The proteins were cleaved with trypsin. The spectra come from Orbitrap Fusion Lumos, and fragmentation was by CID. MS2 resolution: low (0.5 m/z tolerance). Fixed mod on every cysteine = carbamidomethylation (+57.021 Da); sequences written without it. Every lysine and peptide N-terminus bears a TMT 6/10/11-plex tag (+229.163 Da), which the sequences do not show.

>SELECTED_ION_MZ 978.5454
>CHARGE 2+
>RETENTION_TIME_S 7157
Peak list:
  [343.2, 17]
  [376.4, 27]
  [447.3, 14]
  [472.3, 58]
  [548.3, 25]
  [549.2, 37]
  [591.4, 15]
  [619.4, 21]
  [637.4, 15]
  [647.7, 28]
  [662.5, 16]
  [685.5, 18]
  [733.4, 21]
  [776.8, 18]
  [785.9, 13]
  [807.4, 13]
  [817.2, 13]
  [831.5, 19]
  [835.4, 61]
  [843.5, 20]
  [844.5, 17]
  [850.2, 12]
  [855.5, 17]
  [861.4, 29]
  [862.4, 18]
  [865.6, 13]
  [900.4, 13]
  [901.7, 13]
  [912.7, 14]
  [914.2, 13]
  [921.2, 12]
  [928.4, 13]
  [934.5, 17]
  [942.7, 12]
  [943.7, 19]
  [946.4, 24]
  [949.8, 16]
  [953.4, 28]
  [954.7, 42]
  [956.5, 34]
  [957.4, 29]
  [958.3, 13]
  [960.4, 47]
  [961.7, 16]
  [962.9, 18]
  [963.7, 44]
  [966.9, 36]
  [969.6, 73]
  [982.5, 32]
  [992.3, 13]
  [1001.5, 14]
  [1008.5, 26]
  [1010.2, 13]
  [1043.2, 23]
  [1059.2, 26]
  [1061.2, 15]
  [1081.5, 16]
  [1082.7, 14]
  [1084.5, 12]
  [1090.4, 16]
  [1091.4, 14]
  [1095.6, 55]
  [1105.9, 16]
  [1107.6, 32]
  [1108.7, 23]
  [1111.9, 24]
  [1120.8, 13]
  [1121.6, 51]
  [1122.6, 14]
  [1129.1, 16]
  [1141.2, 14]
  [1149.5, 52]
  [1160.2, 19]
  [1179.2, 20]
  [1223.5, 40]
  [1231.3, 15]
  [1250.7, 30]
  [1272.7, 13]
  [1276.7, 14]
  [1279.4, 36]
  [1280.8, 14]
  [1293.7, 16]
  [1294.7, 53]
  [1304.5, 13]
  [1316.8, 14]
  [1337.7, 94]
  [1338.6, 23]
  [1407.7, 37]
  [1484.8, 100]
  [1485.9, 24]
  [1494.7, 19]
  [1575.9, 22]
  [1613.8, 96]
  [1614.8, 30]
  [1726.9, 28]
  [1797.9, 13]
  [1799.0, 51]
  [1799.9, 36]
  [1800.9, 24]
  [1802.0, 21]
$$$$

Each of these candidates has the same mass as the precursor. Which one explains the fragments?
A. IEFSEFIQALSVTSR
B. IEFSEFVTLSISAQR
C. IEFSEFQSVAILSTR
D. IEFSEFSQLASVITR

A (IEFSEFIQALSVTSR). Series b and y, matched ions: 20 for A, 12 for B, 11 for C and 11 for D.

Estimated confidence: 99%
Fragment matches:
| m/z | ion |
|---|---|
| 549.2 | y_5+ |
| 662.5 | y_6+ |
| 733.4 | y_7+ |
| 861.4 | y_8+ |
| 1121.6 | y_10+ |
| 1250.7 | y_11+ |
| 1337.7 | y_12+ |
| 1484.8 | y_13+ |
| 1613.8 | y_14+ |
| 343.2 | b_1+ |
| 472.3 | b_2+ |
| 619.4 | b_3+ |
| 835.4 | b_5+ |
| 982.5 | b_6+ |
| 1095.6 | b_7+ |
| 1223.5 | b_8+ |
| 1294.7 | b_9+ |
| 1407.7 | b_10+ |
| 1494.7 | b_11+ |
| 1276.7 | b_9-H2O+ |
| 1575.9 | b_12-H2O+ |
| 591.4 | a_3+ |
| 807.4 | a_5+ or y_14++ |
| 969.6 | prec-H2O++ |
| 862.4 | y_8+ isotope |
| 1122.6 | y_10+ isotope |
| 1338.6 | y_12+ isotope |
| 1485.9 | y_13+ isotope |
| 1614.8 | y_14+ isotope |